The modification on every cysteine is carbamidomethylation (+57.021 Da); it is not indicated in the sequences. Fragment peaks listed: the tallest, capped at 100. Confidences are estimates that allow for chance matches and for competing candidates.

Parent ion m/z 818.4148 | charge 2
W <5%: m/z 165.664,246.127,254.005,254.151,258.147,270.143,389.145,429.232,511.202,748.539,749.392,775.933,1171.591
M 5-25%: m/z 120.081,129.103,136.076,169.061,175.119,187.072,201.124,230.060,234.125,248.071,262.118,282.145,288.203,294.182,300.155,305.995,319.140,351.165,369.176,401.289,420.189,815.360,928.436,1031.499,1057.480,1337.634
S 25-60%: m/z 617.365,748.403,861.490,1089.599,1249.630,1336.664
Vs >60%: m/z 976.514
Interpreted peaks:
m/z 169.061: b_2-H2O+
m/z 175.119: y_1+
m/z 187.072: b_2+
m/z 201.124: int(LS)
m/z 230.060: int(SC-H2O)
m/z 248.071: int(SC)
m/z 258.147: int(GLS)
m/z 282.145: b_3-H2O+
m/z 288.203: y_2+
m/z 300.155: b_3+
m/z 369.176: b_4-H2O+
m/z 401.289: y_3+
m/z 617.365: y_5+
m/z 748.403: y_6+
m/z 861.490: y_7+
m/z 976.514: y_8+
m/z 1089.599: y_9+
m/z 1249.630: y_10+
m/z 1336.664: y_11+
Possible identities:
#1 EGLSCIDLMTDILR	0.90
Modified residues: only the fixed ones
Chemical formula: C68H118N18O24S2
Error: +8.7 ppm
Bond coverage: 11 of 13
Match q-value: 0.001
Protein match: Putative pyruvate, phosphate dikinase regulatory protein (CD630_24110, Q181Z6)
Observed mass: 1634.815 Da
Residues whose order the peaks leave open: E1-G2, T10-D11

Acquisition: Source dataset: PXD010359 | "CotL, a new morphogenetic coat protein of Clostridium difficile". Sample origin: Clostridioides difficile 630. Spore protein pellets in 8 M urea/100 mM NH4HCO3, sonicated, reduced (TCEP), alkylated (iodoacetamide), digested with Lys-C then trypsin, C18 desalted; nLC-1000 coupled to Q Exactive HF, DDA. Protease: trypsin. Instrument = Q Exactive HF; fragmentation = HCD.